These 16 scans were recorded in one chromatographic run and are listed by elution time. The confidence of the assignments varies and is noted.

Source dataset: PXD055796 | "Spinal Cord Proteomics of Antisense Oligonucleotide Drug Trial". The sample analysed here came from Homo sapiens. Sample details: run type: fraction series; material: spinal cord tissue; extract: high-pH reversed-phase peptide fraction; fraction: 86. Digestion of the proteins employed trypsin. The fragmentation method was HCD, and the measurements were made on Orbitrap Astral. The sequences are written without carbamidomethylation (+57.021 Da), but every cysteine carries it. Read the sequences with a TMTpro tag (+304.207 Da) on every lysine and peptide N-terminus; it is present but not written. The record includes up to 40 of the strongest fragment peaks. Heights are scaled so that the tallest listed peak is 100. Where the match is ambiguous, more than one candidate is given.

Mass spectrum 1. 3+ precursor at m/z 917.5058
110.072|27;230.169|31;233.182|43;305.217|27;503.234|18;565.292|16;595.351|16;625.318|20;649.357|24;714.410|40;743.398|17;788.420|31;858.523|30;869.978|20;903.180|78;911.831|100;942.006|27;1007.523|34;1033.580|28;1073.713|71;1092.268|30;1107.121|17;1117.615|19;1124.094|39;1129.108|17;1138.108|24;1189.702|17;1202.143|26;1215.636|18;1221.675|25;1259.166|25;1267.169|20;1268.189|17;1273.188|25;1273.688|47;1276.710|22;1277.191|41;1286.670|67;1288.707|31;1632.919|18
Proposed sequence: QASTLIDRPAPHFERTSSK with an M+1 precursor
How sure: 35%
Neutral mass: 2749.496 Da (M+1 peak)
Labelled peaks:
- 1033.580: b7
- 1189.702: b8
- 595.351: b8^2
- 869.978: b13^2
- 110.072: H immonium
- 305.217: intact tag

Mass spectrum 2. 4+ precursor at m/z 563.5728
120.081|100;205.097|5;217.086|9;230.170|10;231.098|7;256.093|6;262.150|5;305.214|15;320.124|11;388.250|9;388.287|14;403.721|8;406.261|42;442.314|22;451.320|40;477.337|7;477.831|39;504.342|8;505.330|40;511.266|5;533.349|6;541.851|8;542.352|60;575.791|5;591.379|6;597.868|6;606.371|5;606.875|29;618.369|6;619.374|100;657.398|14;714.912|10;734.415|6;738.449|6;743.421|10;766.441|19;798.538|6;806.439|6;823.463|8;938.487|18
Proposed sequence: TVNFGDTEEAKK
How sure: 99%
Protein: Alpha-1-antitrypsin (SERPINA1, P01009)
Neutral mass: 2250.262 Da
Labelled peaks:
- 451.320: y1
- 442.314: y2^2
- 477.831: y3^2
- 542.352: y4^2
- 606.875: y5^2
- 657.398: y6^2
- 714.912: y7^2
- 743.421: y8^2
- 406.261: b1
- 505.330: b2
- 619.374: b3
- 766.441: b4
- 823.463: b5
- 938.487: b6
- 533.349: y4-H2O^2
- 597.868: y5-H2O^2
- 734.415: y8-H2O^2
- 806.439: b5-NH3
- 477.337: a2
- 591.379: a3
- 738.449: a4
- 205.097: internal FG
- 231.098: internal TE
- 320.124: internal FGD
- 504.342: internal AK
- 120.081: F immonium
- 305.214: intact tag

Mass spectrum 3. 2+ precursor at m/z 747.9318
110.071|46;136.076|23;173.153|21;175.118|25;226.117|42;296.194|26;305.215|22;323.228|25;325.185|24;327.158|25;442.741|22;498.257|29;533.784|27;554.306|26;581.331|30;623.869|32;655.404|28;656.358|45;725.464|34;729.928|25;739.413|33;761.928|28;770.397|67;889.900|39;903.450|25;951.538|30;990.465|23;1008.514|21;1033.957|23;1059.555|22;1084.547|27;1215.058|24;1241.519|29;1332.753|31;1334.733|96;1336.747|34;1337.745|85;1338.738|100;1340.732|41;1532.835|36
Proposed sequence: STYNPQVIIR
How sure: 50%
Neutral mass: 1493.849 Da
Labelled peaks:
- 175.118: y1
- 725.464: y6
- 656.358: b3
- 770.397: b4
- 739.413: precursor-NH3^2
- 136.076: Y immonium
- 305.215: intact tag

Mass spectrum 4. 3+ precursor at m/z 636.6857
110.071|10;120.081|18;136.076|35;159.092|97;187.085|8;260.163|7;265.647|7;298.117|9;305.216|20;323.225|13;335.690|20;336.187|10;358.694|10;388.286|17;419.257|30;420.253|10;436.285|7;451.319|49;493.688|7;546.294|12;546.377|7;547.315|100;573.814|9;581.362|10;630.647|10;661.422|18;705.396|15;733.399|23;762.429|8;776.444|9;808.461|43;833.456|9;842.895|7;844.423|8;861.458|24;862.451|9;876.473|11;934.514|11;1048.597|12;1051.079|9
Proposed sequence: NQWQLSADD[-18.0106]LK
How sure: 85%
Protein: 2',3'-cyclic-nucleotide 3'-phosphodiesterase (CNP, P09543)
Neutral mass: 1907.035 Da
Labelled peaks:
- 451.319: y1
- 661.422: y3
- 776.444: y4
- 934.514: y6
- 419.257: b1
- 547.315: b2
- 733.399: b3
- 861.458: b4
- 844.423: b4-NH3
- 705.396: a3
- 833.456: a4
- 159.092: W immonium
- 305.216: intact tag

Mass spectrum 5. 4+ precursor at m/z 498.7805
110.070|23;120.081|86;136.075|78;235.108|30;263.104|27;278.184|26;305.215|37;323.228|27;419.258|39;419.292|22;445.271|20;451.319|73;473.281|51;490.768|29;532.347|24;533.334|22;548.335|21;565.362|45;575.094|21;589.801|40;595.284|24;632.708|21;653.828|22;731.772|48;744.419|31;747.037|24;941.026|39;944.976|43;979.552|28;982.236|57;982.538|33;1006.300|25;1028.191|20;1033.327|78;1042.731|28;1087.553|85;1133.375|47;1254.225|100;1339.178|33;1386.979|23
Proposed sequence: R[+0.9840]ALDFAVGEYNK
How sure: 40%
Neutral mass: 1991.093 Da
Labelled peaks:
- 451.319: y1
- 565.362: y2
- 533.334: b2
- 979.552: b6
- 548.335: y2-NH3
- 744.419: b4-NH3
- 120.081: F immonium
- 136.075: Y immonium
- 305.215: intact tag

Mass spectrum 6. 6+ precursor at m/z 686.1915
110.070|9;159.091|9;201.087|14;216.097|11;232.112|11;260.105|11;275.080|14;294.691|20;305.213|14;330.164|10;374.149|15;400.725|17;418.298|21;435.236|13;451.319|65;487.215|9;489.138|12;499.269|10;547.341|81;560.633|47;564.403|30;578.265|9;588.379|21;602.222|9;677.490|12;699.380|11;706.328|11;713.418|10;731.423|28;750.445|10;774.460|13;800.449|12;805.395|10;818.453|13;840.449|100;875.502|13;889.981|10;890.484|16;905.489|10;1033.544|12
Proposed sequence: IEPSSSQVAEGQTLDLNCVVPGQSHAQVTWHK with an M+1 precursor
How sure: 90%
Protein: Basement membrane-specific heparan sulfate proteoglycan core protein (HSPG2, P98160)
Neutral mass: 4111.105 Da (M+1 peak)
Labelled peaks:
- 451.319: y1
- 588.379: y2
- 294.691: y2^2
- 774.460: y3
- 875.502: y4
- 699.380: y9^2
- 840.449: y12^2
- 560.633: y12^3
- 889.981: y13^2
- 418.298: b1
- 547.341: b2
- 731.423: b4
- 818.453: b5
- 905.489: b6
- 1033.544: b7
- 713.418: b4-H2O
- 800.449: b5-H2O
- 201.087: internal AE
- 216.097: internal SQ
- 232.112: internal CV-CO
- 260.105: internal CV
- 275.080: internal NC
- 330.164: internal TLD
- 374.149: internal NCV
- 487.215: internal PSSSQ
- 578.265: internal PGQSHA
- 110.070: H immonium
- 159.091: W immonium
- 305.213: intact tag
- 890.484: y13^2+i

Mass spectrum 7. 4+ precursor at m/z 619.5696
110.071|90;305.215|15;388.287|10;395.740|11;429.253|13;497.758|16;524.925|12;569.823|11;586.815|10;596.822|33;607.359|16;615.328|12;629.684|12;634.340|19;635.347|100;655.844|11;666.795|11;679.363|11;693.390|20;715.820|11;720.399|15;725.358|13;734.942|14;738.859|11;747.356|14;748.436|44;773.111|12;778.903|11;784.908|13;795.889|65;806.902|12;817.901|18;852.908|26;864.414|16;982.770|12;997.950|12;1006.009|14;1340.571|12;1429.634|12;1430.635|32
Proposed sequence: CGIIHPGEDFLCLEGK and a sodium ion in place of a proton (+21.982 Da), position not fixed by the fragments
How sure: 25%
Alternative assignments: CGILHPGEDFLCLEGK with a sodium ion in place of a proton (+21.982 Da); the site is not settled 10%
I/L variants: identical fragment masses.
Neutral mass: 2474.249 Da
Labelled peaks (first sequence):
- 596.822: y7^2
- 747.356: y10^2
- 795.889: y11^2
- 864.414: y12^2
- 1006.009: y15^2
- 635.347: b3
- 748.436: b4
- 738.859: y10-NH3^2
- 607.359: a3
- 110.071: H immonium
- 305.215: intact tag

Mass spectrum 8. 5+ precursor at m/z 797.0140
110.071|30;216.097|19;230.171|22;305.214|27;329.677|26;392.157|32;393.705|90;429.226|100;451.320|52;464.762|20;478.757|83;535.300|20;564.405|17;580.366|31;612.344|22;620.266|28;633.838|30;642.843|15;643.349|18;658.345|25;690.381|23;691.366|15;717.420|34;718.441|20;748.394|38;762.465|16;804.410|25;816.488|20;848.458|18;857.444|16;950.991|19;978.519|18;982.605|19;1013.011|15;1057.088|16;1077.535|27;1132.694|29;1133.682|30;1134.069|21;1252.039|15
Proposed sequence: SEHQAVLQSLSQTIECLQQGGHEEGLVHEK with an M+1 precursor
How sure: 99%
Protein: Kinesin light chain 4 (KLC4, Q9NSK0)
Neutral mass: 3980.034 Da (M+1 peak)
Labelled peaks:
- 451.320: y1
- 580.366: y2
- 717.420: y3
- 816.488: y4
- 691.366: y9^2
- 748.394: y11^2
- 1013.011: y15^2
- 1077.535: y16^2
- 1134.069: y17^2
- 658.345: b3
- 329.677: b3^2
- 393.705: b4^2
- 857.444: b5
- 429.226: b5^2
- 478.757: b6^2
- 535.300: b7^2
- 642.843: b9^2
- 978.519: b15^2
- 633.838: b9-H2O^2
- 690.381: b10-H2O^2
- 848.458: b13-H2O^2
- 216.097: internal QS
- 110.071: H immonium
- 305.214: intact tag
- 643.349: b9^2+i

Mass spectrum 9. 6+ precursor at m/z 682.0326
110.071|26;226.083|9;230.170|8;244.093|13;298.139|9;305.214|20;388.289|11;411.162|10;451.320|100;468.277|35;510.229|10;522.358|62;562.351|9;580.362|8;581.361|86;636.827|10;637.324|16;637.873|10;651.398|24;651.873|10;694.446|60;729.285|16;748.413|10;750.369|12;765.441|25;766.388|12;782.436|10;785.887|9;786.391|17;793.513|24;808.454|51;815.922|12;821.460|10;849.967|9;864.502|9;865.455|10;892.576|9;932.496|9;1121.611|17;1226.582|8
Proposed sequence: YLIVVTDGHPLEGYKEPCGGLEDAVNEAK with an M+1 precursor
How sure: 99%
Protein: Collagen alpha-1(VI) chain (COL6A1, P12109)
Neutral mass: 4086.152 Da (M+1 peak)
Labelled peaks:
- 451.320: y1
- 522.358: y2
- 651.398: y3
- 765.441: y4
- 864.502: y5
- 468.277: b1
- 581.361: b2
- 694.446: b3
- 793.513: b4
- 892.576: b5
- 651.873: b9^2
- 821.460: b12^2
- 849.967: b13^2
- 808.454: b16^3
- 748.413: y4-NH3
- 226.083: internal NE-H2O
- 244.093: internal NE
- 411.162: internal TDGH
- 562.351: internal KE
- 782.436: internal EGYK
- 110.071: H immonium
- 305.214: intact tag

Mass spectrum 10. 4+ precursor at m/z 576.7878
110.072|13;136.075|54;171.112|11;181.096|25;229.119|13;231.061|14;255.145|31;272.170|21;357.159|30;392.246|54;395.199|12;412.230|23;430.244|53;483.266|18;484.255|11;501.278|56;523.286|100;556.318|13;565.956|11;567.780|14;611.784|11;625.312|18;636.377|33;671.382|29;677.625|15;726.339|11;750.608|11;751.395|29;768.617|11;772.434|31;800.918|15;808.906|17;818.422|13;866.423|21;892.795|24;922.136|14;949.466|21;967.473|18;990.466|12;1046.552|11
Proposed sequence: SMIDDTYQCLTAVAGTPR with an M+1 precursor
How sure: 99%
Protein: Neurochondrin (NCDN, Q9UBB6)
Neutral mass: 2303.122 Da (M+1 peak)
Labelled peaks:
- 272.170: y2
- 430.244: y4
- 501.278: y5
- 671.382: y7
- 772.434: y8
- 392.246: b1
- 523.286: b2
- 636.377: b3
- 751.395: b4
- 866.423: b5
- 967.473: b6
- 255.145: y2-NH3
- 412.230: y4-H2O
- 483.266: y5-H2O
- 484.255: y5-NH3
- 949.466: b6-H2O
- 171.112: internal AV
- 229.119: internal ID
- 231.061: internal DD
- 136.075: Y immonium

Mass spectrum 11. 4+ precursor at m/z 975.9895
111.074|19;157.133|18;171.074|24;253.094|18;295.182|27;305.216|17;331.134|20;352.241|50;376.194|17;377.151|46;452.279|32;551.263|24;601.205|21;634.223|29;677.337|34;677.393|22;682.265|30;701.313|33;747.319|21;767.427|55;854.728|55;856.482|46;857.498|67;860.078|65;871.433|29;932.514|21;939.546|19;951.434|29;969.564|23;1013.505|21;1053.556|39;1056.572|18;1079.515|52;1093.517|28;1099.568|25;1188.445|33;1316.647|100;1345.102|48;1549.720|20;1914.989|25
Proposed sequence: FLEPFDIDDHQQVHCPYDQLQIYANGK with an M+2 precursor
How sure: 90%
Protein: Complement C1r subcomponent (C1R, P00736)
Neutral mass: 3899.929 Da (M+2 peak)
Labelled peaks:
- 856.482: y5
- 969.564: y6
- 452.279: b1
- 1053.556: b6
- 1013.505: b14^2
- 1093.517: b15^2
- 1345.102: b19^2
- 305.216: intact tag

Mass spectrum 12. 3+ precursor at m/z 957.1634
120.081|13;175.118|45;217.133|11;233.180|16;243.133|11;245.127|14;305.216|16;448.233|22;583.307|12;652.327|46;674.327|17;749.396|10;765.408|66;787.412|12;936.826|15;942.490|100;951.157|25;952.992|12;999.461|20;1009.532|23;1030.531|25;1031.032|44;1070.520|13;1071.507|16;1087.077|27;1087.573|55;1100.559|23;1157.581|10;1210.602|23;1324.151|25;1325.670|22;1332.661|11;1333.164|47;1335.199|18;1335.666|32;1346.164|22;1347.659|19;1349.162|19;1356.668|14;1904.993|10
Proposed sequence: TMDLPFLEASTLRAGERPELCR with an M+3 precursor
How sure: 85%
Protein: 1-phosphatidylinositol 4,5-bisphosphate phosphodiesterase gamma-1 (PLCG1, P19174)
Neutral mass: 2868.468 Da (M+3 peak)
Labelled peaks:
- 175.118: y1
- 448.233: y3
- 674.327: y5
- 652.327: b3
- 765.408: b4
- 1009.532: b6
- 999.461: y8-NH3
- 120.081: F immonium
- 305.216: intact tag

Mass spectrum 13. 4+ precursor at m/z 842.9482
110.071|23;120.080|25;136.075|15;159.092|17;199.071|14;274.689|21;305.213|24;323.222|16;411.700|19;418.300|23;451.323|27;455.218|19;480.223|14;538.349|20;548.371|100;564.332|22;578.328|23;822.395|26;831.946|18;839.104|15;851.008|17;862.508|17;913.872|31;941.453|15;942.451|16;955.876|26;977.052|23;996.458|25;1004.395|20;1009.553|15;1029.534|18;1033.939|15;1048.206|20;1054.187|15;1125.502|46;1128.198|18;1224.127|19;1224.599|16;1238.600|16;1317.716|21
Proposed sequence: ICEDSSELLDSDALNRPLNIM[+15.9949]IPK with an M+1 precursor
How sure: 60%
Alternative assignments: ICEDSSELLDSDALNRP[+15.9949]LNIMIPK with an M+1 precursor 10%; ICEDSSELLDSDALNRPLN[+0.9840]IM[+15.9949]IPK 10%; ICEDSSELLDSDALN[+0.9840]RPLNIM[+15.9949]IPK 5%
Protein: Transportin-2 (TNPO2, O14787)
Neutral mass: 3367.764 Da (M+1 peak)
Labelled peaks (first sequence):
- 451.323: y1
- 548.371: y2
- 274.689: y2^2
- 418.300: b1
- 578.328: b2
- 822.395: b4
- 996.458: b6
- 1125.502: b7
- 1238.600: b8
- 305.213: intact tag

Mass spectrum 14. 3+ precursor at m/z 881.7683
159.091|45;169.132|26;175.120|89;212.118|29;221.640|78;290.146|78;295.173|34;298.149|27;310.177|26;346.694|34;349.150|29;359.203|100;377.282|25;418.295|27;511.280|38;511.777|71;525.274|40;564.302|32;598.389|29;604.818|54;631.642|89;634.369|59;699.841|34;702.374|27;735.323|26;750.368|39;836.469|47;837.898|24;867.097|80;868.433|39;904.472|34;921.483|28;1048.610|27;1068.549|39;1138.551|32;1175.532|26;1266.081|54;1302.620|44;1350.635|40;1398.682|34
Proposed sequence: HFQFWQYGEWVEVVVDDR
How sure: 85%
Protein: Calpain-2 catalytic subunit (CAPN2, P17655)
Neutral mass: 2642.283 Da
Labelled peaks:
- 175.120: y1
- 290.146: y2
- 702.374: y6
- 1302.620: y11
- 221.640: b1^2
- 295.173: b2^2
- 359.203: b3^2
- 1398.682: b8
- 699.841: b8^2
- 349.150: internal QYG
- 159.091: W immonium

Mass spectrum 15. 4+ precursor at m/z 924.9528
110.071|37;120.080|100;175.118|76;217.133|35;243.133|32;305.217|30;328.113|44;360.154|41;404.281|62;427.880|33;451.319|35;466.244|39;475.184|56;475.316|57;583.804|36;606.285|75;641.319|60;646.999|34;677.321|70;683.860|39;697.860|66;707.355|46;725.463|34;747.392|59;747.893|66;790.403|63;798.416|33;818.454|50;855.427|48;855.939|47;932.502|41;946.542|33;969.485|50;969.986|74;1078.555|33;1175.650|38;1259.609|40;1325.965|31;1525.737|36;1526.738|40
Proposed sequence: VAHLGCHSDLVTDLDFSPFDDFLLATGSADR with an M+1 precursor
How sure: 90%
Protein: Coronin-7 (CORO7, P57737)
Neutral mass: 3695.782 Da (M+1 peak)
Labelled peaks:
- 175.118: y1
- 606.285: y6
- 677.321: y7
- 790.403: y8
- 404.281: b1
- 475.316: b2
- 725.463: b4
- 583.804: b8^2
- 641.319: b9^2
- 427.880: b9^3
- 697.860: b10^2
- 747.392: b11^2
- 855.427: b13^2
- 969.485: b15^2
- 360.154: internal PFD
- 475.184: internal PFDD
- 110.071: H immonium
- 120.080: F immonium
- 747.893: b11^2+i
- 969.986: b15^2+i

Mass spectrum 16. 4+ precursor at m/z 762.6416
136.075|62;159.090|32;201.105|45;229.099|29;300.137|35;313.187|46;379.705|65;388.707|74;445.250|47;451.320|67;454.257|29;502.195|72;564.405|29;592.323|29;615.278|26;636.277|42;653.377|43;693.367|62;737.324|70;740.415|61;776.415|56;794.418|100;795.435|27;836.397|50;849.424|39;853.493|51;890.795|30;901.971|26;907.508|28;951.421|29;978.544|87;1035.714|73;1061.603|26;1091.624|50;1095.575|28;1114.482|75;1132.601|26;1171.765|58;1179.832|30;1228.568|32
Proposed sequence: GTETTLALPMASDLLLYDVTENSMR with an M+2 precursor
How sure: 90%
Protein: Collagen alpha-1(XIV) chain (COL14A1, Q05707)
Neutral mass: 3046.537 Da (M+2 peak)
Labelled peaks:
- 636.277: y5
- 737.324: y6
- 836.397: y7
- 951.421: y8
- 1114.482: y9
- 592.323: b3
- 693.367: b4
- 794.418: b5
- 907.508: b6
- 978.544: b7
- 1091.624: b8
- 776.415: b5-H2O
- 300.137: internal PMA
- 502.195: internal PMASD
- 615.278: internal PMASDL
- 136.075: Y immonium